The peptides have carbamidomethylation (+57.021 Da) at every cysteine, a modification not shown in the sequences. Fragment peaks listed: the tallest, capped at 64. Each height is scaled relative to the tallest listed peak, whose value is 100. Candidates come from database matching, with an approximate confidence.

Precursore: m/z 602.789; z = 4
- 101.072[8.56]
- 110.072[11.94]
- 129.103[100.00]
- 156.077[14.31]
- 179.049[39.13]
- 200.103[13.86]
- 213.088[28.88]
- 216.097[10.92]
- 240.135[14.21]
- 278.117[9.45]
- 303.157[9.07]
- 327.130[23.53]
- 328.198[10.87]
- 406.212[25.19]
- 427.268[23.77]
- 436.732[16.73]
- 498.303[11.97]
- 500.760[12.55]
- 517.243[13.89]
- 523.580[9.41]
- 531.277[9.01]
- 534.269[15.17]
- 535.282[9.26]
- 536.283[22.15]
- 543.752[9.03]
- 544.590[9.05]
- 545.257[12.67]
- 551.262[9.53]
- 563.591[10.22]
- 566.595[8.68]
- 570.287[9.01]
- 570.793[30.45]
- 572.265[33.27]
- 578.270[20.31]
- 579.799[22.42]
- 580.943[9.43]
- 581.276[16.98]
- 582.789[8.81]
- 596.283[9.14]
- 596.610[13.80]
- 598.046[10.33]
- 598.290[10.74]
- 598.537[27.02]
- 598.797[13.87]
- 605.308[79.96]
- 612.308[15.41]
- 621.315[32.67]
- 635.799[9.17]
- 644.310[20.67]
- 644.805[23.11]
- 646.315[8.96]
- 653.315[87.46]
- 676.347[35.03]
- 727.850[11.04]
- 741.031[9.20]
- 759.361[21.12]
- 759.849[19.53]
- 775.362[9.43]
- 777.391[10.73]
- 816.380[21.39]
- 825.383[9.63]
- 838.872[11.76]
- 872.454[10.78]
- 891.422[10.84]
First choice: KKERNTDQASM(+15.99)PDNTAAQKVC [99%]
Modified residues: oxidation on M11
Molecular formula: C95H162N32O37S2
Theoretical neutral mass: 2407.1220 Da
Bonds covered: 14 of 20
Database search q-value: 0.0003
Source protein: Myosin-11 (MYH11, P35749)
Residues: 362-382
Specificity: one end was not made by the enzyme
Fragment annotation: 101.072 -> Imm-Q; 129.103 -> b2++; 179.049 -> y1+; 200.103 -> int. QA; 213.088 -> int. PD; 216.097 -> int. NT; 278.117 -> y2+; 303.157 -> y5++; 327.130 -> int. PDN; 328.198 -> int. AQK; 406.212 -> y3+; 427.268 -> int. AQKV; 436.732 -> b7++; 500.760 -> b8++; 517.243 -> y4-NH3+; 534.269 -> y4+; 536.283 -> b9++; 543.752 -> y10-NH3++; 544.590 -> b14+++; 570.793 -> b10-H2O++; 578.270 -> b15+++; 579.799 -> b10++; 598.290 -> p-H2O++++; 598.537 -> p-NH3++++; 605.308 -> y5+; 644.310 -> b11-H2O++; 644.805 -> b11-NH3++; 653.315 -> b11++; 676.347 -> y6+; 759.361 -> b13++; 759.849 -> y14-H2O++; 777.391 -> y7+; 816.380 -> b14++; 872.454 -> b7+; 891.422 -> y8+

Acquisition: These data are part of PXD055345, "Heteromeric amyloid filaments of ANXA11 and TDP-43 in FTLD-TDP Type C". The sample material stems from Homo sapiens. Experimental condition: material: prefrontal cortex, sarkosyl-insoluble filament extract; clinical group: FTLD-TDP type C; extract: sarkosyl-insoluble, chymotrypsin digest; fraction: 1. Enzyme: chymotrypsin. Note that the data were acquired on Q Exactive Plus with HCD fragmentation.